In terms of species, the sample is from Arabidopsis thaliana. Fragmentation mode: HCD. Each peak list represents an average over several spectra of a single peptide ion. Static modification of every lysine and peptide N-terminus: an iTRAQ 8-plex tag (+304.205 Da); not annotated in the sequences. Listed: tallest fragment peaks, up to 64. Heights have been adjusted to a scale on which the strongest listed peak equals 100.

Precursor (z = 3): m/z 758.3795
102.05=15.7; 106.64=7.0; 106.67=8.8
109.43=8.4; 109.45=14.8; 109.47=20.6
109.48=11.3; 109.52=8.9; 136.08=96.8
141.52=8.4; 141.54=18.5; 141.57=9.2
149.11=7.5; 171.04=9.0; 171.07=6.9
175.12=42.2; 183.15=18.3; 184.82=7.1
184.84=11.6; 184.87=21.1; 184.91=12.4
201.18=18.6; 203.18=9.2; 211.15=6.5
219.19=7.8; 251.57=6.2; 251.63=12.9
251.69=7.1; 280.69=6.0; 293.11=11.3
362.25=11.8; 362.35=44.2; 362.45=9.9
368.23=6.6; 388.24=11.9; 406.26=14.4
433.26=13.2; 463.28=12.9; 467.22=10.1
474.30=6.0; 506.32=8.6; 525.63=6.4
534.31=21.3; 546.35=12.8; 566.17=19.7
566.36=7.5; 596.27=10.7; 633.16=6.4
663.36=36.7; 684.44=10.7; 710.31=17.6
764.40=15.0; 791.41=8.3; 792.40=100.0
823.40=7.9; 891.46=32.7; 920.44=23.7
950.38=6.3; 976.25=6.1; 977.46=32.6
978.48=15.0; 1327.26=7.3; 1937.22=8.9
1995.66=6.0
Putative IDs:
  TGAEEVYQ(+0.98)LGPLNEYER [99%]
Mods: deamidation on Q8
Bond coverage: 12 of 16
Assigned peaks: 792.40 = b5, 136.08 = imm(Y), 175.12 = y1, 663.36 = b4, 891.46 = b6, 977.46 = y8, 920.44 = y7, 534.31 = b3, 183.15 = internal PL-CO, 710.31 = y5, 102.05 = imm(E), 764.40 = a5, 406.26 = b1, 463.28 = b2, 293.11 = internal YQ(+0.98), 596.27 = y4, 467.22 = y3, 506.32 = a3, 211.15 = internal PL